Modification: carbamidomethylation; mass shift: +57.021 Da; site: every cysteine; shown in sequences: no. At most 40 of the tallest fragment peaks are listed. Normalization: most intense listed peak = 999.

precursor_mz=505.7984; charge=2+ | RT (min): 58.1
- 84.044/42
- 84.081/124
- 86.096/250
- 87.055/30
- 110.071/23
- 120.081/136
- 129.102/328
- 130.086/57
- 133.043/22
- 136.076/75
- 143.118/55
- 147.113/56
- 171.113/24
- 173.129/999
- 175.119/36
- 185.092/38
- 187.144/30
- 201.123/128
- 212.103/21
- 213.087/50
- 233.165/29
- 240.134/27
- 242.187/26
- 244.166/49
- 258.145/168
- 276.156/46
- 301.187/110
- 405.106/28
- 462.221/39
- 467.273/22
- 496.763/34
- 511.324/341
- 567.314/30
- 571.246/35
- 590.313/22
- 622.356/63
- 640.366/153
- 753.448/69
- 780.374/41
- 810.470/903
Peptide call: SLGLEPLGPK
Est. probability: 0.99
Chemical formula: C46H79N11O14; Calculated mass: 1009.5808 Da; Mass error: +1.4 ppm; Intensity explained: 83%; Bonds covered: 7 of 9; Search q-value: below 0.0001; From protein: Toprim domain-containing protein (KIW84_014533, A0A9D5BND9); Position in protein: 149-158
What each peak is:
- imm E-18, 84.04
- imm K-17, 84.08
- imm L/I, 86.10
- y1-18, 129.10
- y1-17, 130.09
- internal LG-28, 143.12
- y1, 147.11
- internal LG, 171.11
- a2, 173.13
- b2, 201.12
- b3-18, 240.13
- y2, 244.17
- b3, 258.15
- y3, 301.19
- y5, 511.32
- y6-18, 622.36
- y6, 640.37
- y7, 753.45
- y8, 810.47

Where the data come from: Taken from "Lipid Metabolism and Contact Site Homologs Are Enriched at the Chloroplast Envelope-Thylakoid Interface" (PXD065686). Species of origin: Lathyrus oleraceus. Sample details: material: chloroplast membrane fraction; extract: sucrose gradient membrane fraction, in-gel tryptic digest. Digestion protease: trypsin. The instrument in this experiment was Orbitrap Eclipse.